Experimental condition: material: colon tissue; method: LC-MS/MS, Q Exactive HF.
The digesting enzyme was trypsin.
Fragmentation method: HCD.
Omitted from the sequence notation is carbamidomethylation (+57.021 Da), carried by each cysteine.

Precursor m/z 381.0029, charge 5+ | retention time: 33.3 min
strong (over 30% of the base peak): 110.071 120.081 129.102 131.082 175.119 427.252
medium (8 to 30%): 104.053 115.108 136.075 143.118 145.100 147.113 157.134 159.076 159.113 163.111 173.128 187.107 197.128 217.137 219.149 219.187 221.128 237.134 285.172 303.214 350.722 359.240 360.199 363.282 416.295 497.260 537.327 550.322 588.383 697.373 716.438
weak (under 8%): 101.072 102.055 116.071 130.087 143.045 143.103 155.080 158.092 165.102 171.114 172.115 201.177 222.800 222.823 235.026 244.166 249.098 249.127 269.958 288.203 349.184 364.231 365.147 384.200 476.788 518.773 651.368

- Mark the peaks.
  175.12: y1, 303.21: y2, 416.30: y3, 588.38: y5, 716.44: y6, 427.25: y7 2+, 285.17: y7 3+, 476.79: y8 2+, 550.32: y9 2+, 158.09: y1-NH3, 384.20: FVH internal, 101.07: imm(Q), 102.06: imm(E), 110.07: imm(H), 120.08: imm(F)

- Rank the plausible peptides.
  NDTKEDVFVHQTAIKR
Certainty: 99%